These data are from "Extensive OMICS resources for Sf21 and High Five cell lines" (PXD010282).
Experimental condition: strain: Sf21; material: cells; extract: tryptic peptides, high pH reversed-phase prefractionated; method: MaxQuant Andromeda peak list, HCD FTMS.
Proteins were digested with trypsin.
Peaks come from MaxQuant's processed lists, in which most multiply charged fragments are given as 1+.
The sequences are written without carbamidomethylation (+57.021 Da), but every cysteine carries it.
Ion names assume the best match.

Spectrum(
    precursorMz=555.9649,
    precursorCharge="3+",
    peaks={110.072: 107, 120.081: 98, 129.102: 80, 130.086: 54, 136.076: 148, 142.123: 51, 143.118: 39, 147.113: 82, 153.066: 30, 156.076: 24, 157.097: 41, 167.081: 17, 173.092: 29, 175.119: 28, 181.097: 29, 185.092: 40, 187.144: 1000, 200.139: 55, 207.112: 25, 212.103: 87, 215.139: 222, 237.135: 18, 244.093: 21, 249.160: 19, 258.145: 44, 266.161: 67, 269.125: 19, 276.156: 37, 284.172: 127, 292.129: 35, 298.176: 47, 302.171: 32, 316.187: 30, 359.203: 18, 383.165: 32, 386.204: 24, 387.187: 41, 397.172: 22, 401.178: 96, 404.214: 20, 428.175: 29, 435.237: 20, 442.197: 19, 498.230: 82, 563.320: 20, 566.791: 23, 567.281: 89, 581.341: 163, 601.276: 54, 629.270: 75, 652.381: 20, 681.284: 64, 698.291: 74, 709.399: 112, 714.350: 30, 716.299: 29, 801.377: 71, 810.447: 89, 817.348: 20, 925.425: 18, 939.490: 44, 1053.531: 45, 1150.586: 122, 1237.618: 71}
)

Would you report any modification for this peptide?
No, nothing to report.

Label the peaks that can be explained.
y1 +K at 147.113; y2 +H at 284.172; y5 +PTV at 581.341; y6 +A at 652.381; y7 +G at 709.399; y8 +T at 810.447; y9 +E at 939.490; y10 +N at 1053.531; y11 +P at 1150.586; y12 +S at 1237.618; b2 +TI at 215.139; b3 +T at 316.187; y1-H2O at 129.102; y1-NH3 at 130.086; y2-H2O at 266.161; y11-H2O(2+) at 566.791; y11-NH3(2+) at 567.281; b3-H2O at 298.176; a2 at 187.144; SP-CO internal at 157.097; SP-H2O internal at 167.081; SP internal at 185.092; PN internal at 212.103; VH internal at 237.135; NE internal at 244.093; TIS internal at 302.171; SPNE internal at 428.175; PTVH internal at 435.237; PNET internal at 442.197; imm. H at 110.072

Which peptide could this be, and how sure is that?
TITISPNETGAPTVHK
Probability: 99%
Also possible: none found